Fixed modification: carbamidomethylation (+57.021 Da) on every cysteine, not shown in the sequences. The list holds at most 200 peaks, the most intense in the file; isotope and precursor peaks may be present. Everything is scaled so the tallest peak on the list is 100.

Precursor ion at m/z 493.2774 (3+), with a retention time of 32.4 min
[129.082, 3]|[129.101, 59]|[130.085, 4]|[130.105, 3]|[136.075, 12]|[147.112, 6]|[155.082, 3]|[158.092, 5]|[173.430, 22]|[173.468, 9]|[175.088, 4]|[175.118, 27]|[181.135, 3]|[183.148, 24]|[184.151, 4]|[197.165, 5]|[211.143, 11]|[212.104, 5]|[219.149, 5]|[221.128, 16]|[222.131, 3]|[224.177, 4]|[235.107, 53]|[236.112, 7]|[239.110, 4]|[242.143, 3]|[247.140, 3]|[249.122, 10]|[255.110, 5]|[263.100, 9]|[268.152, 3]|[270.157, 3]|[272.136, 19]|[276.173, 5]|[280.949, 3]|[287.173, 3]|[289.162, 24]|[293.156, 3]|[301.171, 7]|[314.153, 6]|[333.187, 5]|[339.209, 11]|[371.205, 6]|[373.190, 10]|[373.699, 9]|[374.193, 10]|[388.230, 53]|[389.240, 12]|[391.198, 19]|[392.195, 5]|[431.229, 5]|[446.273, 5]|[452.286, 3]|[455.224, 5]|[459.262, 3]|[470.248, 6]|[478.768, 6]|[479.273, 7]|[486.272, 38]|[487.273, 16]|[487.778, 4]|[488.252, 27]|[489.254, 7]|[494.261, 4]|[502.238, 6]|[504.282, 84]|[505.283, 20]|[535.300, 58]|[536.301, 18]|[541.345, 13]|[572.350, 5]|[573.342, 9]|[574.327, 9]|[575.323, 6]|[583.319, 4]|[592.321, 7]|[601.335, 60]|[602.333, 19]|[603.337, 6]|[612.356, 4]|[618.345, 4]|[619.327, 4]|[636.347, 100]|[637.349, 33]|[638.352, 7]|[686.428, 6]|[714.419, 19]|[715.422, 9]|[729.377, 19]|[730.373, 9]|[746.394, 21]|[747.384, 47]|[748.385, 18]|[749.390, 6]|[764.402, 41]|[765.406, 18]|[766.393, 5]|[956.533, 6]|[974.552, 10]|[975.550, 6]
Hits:
- DFKIPIQTFVNR [high, 99%]
Precursor mass error: +1.0 ppm
Bonds covered: 10 of 11
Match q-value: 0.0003
Source protein: M18 family aminopeptidase (HMPREF0397_1392, D5RDV7)
Measured neutral mass: 1476.810 Da
Residues whose order the peaks leave open: D1-F2
Peak identities:
636.347  y5+
504.282  b4+
601.335  b5+
535.300  y4+
235.107  a2+
388.230  y3+
747.384  y6-NH3+
764.402  y6+
486.272  b4-H2O+
637.349  y5+ M+1
175.118  y1+
183.148  int IP-CO
289.162  y2+
746.394  y6-H2O+
505.283  b4+ M+1
391.198  b3+
272.136  y2-NH3+
602.333  b5+ M+1
714.419  b6+
765.406  y6+ M+1
536.301  y4+ M+1
748.385  y6-NH3+ M+1
487.273  b4-H2O+ M+1
221.128  int TF-CO
211.143  int IP
374.193  y6-NH3++
249.122  int TF
373.190  b3-H2O+
573.342  a5+
715.422  b6+ M+1
263.100  b2+
373.699  y6-H2O++
301.171  b5++
638.352  y5+ M+2
479.273  y8-H2O++ M+1
236.112  a2+ M+1
686.428  a6+
478.768  y8-H2O++
956.533  y8-H2O+
371.205  y3-NH3+
749.390  y6-NH3+ M+2
603.337  b5+ M+2
158.092  y1-NH3+
276.173  int FK
583.319  b5-H2O+
184.151  int IP-CO M+1
268.152  y4++
452.286  int IPIQ
222.131  int TF-CO M+1

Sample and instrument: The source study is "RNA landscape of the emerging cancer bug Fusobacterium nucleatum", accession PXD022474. The sample was sourced from Fusobacterium nucleatum subsp. nucleatum ATCC 23726. The sample: strain: ATCC 23726. Digestion protease: trypsin. Instrument: Orbitrap Fusion; fragmentation: HCD.